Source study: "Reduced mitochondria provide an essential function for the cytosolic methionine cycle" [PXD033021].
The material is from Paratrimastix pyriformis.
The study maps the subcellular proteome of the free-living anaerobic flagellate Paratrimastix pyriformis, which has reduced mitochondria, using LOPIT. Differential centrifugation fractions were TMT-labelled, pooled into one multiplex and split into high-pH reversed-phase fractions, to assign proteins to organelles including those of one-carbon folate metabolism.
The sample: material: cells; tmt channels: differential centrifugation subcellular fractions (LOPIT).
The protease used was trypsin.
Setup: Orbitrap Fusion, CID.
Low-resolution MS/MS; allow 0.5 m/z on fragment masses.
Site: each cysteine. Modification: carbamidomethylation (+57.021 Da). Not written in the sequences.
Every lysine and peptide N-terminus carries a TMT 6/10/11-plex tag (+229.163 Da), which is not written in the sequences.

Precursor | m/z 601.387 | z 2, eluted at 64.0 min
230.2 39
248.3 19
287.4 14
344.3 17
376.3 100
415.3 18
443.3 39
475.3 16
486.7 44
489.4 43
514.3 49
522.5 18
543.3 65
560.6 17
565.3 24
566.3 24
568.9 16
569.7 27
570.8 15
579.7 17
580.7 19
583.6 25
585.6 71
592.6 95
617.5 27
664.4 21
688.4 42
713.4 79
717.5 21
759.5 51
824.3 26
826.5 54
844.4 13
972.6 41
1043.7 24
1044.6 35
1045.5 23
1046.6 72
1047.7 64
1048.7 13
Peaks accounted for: 376.3 y1 +K, 489.4 y2 +I, 617.5 y3 +Q, 688.4 y4 +A, 759.5 y5 +A, 287.4 b1 +G, 344.3 b2 +G, 443.3 b3 +V, 514.3 b4 +A, 713.4 b6 +AQ, 826.5 b7 +I, 415.3 a3, 592.6 p-18^2
Leading candidate: GGVAAQIK (99%)
Chemical formula: C48[13C]8H98N12[15N]2O14
Share of listed intensity explained: 44%
Species: Paratrimastix pyriformis